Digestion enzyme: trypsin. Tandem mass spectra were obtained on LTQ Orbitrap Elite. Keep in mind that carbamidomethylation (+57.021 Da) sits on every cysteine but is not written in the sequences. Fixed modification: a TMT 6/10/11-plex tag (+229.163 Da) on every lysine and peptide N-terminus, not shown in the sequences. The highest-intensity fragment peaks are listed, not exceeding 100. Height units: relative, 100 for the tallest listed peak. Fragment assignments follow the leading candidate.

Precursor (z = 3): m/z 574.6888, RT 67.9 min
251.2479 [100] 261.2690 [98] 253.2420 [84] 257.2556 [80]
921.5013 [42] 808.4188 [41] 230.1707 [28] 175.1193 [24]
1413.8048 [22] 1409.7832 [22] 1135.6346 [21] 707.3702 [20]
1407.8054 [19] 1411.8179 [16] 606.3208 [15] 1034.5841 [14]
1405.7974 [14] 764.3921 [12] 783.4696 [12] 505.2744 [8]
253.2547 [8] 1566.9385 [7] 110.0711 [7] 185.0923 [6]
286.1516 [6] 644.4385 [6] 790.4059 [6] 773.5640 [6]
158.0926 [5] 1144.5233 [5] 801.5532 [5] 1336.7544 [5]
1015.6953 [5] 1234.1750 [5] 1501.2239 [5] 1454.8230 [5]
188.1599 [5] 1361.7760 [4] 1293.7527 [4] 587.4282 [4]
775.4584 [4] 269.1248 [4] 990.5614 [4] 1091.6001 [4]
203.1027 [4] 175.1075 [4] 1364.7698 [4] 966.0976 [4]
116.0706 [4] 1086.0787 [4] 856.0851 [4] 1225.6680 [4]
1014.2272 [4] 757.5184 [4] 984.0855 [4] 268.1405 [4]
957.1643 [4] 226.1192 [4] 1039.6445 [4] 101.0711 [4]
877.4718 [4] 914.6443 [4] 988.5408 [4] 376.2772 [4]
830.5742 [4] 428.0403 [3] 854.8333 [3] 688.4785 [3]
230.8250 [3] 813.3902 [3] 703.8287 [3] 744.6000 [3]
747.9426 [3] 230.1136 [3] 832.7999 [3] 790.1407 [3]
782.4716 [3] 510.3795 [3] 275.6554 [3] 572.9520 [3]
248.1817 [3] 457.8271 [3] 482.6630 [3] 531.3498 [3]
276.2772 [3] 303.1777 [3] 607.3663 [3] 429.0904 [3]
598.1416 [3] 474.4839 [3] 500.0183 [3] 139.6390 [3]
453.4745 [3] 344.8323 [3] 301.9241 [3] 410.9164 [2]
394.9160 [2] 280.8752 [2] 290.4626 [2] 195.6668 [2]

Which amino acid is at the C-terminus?
R, that is, arginine.

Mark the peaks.
175.12 → y1 +R
303.18 → y2 +Q
505.27 → y4 +TT
606.32 → y5 +T
707.37 → y6 +T
808.42 → y7 +T
921.50 → y8 +I
1034.58 → y9 +I
1135.63 → y10 +T
587.43 → b1 +K
688.48 → b2 +T
801.55 → b3 +I
914.64 → b4 +I
457.83 → b4^2+
1015.70 → b5 +T
158.09 → y1-NH3
286.15 → y2-NH3
790.41 → y7-H2O
773.56 → a3
101.07 → immonium Q
230.17 → intact tag

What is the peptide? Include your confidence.
KTIITTTTTQR
Confidence: very strong
Lower-ranked matches: -

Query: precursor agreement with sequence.
Taking 574.6890 as the calculated m/z, the error equals -0.4 ppm.

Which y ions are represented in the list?
y1, y2, y4, y5, y6, y7, y8, y9 and y10.